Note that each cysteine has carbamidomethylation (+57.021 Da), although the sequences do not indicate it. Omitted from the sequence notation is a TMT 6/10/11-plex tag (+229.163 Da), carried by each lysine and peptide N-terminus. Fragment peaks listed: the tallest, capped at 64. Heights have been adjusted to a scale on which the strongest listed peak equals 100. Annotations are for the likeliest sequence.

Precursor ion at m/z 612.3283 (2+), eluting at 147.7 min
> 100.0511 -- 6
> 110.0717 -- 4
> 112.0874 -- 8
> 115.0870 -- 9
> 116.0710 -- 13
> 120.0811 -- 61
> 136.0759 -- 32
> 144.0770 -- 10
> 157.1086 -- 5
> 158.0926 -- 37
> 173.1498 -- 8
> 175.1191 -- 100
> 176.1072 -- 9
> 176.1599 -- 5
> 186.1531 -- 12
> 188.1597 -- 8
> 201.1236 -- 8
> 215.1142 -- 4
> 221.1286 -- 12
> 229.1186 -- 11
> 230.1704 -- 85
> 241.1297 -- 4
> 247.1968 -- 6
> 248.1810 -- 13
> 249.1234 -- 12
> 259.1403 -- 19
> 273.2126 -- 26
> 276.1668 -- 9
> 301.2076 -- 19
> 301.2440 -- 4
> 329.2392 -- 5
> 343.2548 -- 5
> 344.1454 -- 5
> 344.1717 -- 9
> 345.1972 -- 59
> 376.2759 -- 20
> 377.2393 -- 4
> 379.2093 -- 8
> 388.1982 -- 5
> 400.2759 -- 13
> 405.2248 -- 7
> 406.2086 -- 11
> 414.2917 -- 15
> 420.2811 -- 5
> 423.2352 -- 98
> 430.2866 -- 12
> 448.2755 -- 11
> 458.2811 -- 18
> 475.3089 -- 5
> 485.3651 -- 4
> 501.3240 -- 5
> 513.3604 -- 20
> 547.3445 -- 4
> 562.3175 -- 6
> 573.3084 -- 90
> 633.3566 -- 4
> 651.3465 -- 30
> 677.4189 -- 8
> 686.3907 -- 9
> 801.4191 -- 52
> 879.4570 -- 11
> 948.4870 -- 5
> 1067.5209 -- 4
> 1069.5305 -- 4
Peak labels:
175.1191 y1 +R
276.1668 y2 +T
423.2352 y3 +F
651.3465 y5 +LD
879.4570 y7 +LD
345.1972 b1 +D
458.2811 b2 +L
573.3084 b3 +D
686.3907 b4 +L
801.4191 b5 +D
948.4870 b6 +F
157.1086 y1-H2O
158.0926 y1-NH3
259.1403 y2-NH3
405.2248 y3-H2O
406.2086 y3-NH3
430.2866 a2
201.1236 internal-LD-CO
221.1286 internal-FT-CO
229.1186 internal-LD
249.1234 internal-FT
344.1454 internal-DLD
112.0874 Imm-R-NH3
120.0811 Imm-F
230.1704 intact tag
Rank 1: DLDLDFTR [very strong, 99%]
Modifications: only the fixed ones
Formula: C51[13C]4H87N12[15N]O18
Theoretical neutral mass: 1222.6397 Da
Precursor error: +2.0 ppm
Share of listed intensity explained: 68%
From protein: Uncharacterized protein (EMIHUDRAFT_69838, R1FMB4)
Residues: 94-101
Precursor neutral mass: 1222.642 Da

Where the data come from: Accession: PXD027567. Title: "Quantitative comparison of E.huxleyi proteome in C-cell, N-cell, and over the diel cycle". The specimen is from Emiliania huxleyi. The peptides come from proteins digested with trypsin. Acquired on Q Exactive HF with HCD.